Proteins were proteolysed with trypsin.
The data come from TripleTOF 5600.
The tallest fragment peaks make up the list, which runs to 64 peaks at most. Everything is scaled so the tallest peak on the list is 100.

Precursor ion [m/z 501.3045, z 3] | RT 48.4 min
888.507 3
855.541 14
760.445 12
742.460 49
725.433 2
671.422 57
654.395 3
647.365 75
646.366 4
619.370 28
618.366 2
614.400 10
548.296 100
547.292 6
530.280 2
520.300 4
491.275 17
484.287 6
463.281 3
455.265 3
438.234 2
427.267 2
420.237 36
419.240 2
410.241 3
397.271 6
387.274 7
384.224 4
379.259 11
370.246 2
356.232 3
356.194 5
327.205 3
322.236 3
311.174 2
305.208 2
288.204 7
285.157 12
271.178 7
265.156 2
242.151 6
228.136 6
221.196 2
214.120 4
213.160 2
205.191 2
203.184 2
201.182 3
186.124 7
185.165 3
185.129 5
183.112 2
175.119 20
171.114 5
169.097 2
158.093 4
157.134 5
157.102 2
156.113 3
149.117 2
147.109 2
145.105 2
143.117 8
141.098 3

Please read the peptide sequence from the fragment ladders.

The neutral mass is 1500.892 Da for the 3+ precursor at m/z 501.3045.

The y-ion series, read from the C-terminus, with a start of 19.018 (water plus a proton):
y1 175.119: +156.101 = R
y2 288.204: +113.085 = L/I
y3 387.274: +99.070 = V
y5 614.400: +227.126 = a gap that may be A + R, or L/I + N, or Q + V (this step gives no order)
y6 671.422: +57.022 = G
y7 742.460: +71.038 = A
y8 855.541: +113.081 = L/I
Remainder from the last y ion to MH+: 646.36 = residues left unassigned

b series, read from the N-terminus, starting from a proton (1.007):
b1 420.237: +419.230 = D with the terminal +304.21
b2 491.275: +71.038 = A
b3 548.296: +57.021 = G
b4 647.365: +99.069 = V
b5 760.445: +113.080 = L/I
b(n) 888.507: +128.062 = a gap that may be Q, or A + G (this step gives no order)

So far the sequence reads [iTRAQ8plex]-DAGVLAG[227.126 Da]VLR, with masses in place of the unread parts. Leu and Ile weigh the same, so both are written L.

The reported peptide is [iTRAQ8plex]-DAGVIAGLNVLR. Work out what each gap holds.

The gap of 227.126 is LN, calculated 227.127.
Whole peptide: calculated 1500.893 Da, measured 1500.892.

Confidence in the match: 99%
Peak annotations: 143.117: int GL-CO, 157.134: int IA-CO, 158.093: y1-NH3, 171.114: int GL, 175.119: y1, 185.129: int IA, 185.165: int VI-CO, 186.124: int NV-CO, 213.160: int VI, 214.120: int NV, 228.136: int LN, 242.151: int IAG, 271.178: y2-NH3, 285.157: int GLN, 288.204: y2, 327.205: int LNV, 356.194: int AGLN, 370.246: y3-NH3, 384.224: int GLNV, 387.274: y3, 420.237: b1, 463.281: a2, 484.287: y4-NH3, 491.275: b2, 520.300: a3, 530.280: b3-H2O, 548.296: b3, 614.400: y5, 619.370: a4, 647.365: b4, 654.395: y6-NH3, 671.422: y6, 725.433: y7-NH3, 742.460: y7, 760.445: b5, 855.541: y8, 888.507: b7